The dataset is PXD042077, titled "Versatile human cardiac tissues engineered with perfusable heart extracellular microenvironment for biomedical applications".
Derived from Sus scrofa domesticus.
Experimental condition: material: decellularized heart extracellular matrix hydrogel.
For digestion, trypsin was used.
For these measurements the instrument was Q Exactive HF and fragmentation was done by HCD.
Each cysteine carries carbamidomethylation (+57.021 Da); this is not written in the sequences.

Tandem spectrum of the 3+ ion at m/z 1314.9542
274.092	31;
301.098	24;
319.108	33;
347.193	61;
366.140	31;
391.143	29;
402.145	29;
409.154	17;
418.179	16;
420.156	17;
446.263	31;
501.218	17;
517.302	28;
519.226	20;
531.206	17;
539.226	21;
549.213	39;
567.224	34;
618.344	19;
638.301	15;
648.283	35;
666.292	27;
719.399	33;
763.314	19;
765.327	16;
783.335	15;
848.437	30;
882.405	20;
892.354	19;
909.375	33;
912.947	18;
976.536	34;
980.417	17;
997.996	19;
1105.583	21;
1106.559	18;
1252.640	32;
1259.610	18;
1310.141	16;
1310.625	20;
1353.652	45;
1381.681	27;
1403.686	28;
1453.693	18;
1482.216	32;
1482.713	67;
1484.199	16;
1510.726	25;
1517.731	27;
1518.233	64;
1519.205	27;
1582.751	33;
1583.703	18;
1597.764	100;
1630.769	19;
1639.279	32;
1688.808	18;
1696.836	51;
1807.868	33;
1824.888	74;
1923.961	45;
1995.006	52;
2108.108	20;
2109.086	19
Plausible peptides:
* FTCSAVNEAGTVSTSCYLAVQVSEEFEKETTAVAEK - 99%
Chemical formula: C168H264N42O63S2
Calculated mass: 3941.8187 Da
Backbone bonds with an ion: 26 of 35
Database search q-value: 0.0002
Precursor neutral mass: 3941.841 Da
Marked peaks:
347.193	y_3+
446.263	y_4+
517.302	y_5+
618.344	y_6+
719.399	y_7+
848.437	y_8+
976.536	y_9+
1105.583	y_10+
1252.640	y_11+
1381.681	y_12+
1510.726	y_13+
1597.764	y_14+
1696.836	y_15+
1824.888	y_16+
912.947	y_16++
1923.961	y_17+
1995.006	y_18+
997.996	y_18++
2108.108	y_19+
1259.610	y_22++
1310.141	y_23++
1353.652	y_24++
1453.693	y_26++
1482.216	y_27++
1517.731	y_28++
1639.279	y_30++
1688.808	y_31++
409.154	b_3+
567.224	b_5+
666.292	b_6+
909.375	b_8+
980.417	b_9+
1807.868	y_16-NH3+
1630.769	y_30-NH3++
391.143	b_3-H2O+
549.213	b_5-H2O+
648.283	b_6-H2O+
763.314	b_7-NH3+
892.354	b_8-NH3+
539.226	a_5+
638.301	a_6+
301.098	CSA-H2O internal
319.108	CSA internal
418.179	CSAV internal
420.156	TCSA internal
1482.713	y_27++ 13C
1518.233	y_28++ 13C